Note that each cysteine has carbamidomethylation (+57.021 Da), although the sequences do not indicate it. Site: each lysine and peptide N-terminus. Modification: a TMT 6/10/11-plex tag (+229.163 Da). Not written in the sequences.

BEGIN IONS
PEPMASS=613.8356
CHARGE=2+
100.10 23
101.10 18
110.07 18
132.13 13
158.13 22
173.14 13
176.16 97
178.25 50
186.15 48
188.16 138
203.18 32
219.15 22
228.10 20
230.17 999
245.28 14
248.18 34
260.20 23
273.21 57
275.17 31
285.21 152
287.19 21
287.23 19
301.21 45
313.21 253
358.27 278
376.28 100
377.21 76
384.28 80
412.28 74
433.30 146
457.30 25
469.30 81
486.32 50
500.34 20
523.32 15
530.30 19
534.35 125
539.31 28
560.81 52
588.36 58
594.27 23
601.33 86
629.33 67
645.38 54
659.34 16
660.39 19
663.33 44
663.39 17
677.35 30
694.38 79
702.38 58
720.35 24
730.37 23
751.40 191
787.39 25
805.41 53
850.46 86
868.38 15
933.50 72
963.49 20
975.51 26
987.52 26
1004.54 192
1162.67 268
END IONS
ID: M(+15.99)VGCTGK - very high
Modifications: oxidation on M1
Formula: C45[13C]8H93N11[15N]2O15S2
Calculated monoisotopic mass: 1225.6565 Da
Mass error: +0.2 ppm
Explained intensity: 49%
Cleavages seen: 6 of 6
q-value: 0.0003
Protein: Protein-L-isoaspartate(D-aspartate) O-methyltransferase (PCMT1, P22061)
Taxon: Homo sapiens
Peak assignments:
y1: 376.28
y2: 433.30
y3: 534.35
y4: 694.38
y5: 751.40
y6: 850.46
b1: 377.21
y1-H2O: 358.27
y4-NH3: 677.35
b2-CH4SO: 412.28
b3-CH4SO: 469.30
b4-CH4SO: 629.33
b5-CH4SO: 730.37
b6-CH4SO: 787.39
whole tag: 230.17

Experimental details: This one is from Homo sapiens. Recorded for this sample: material: secretome (cell culture supernatant). The peptides come from proteins digested with trypsin. Source instrument: Q Exactive.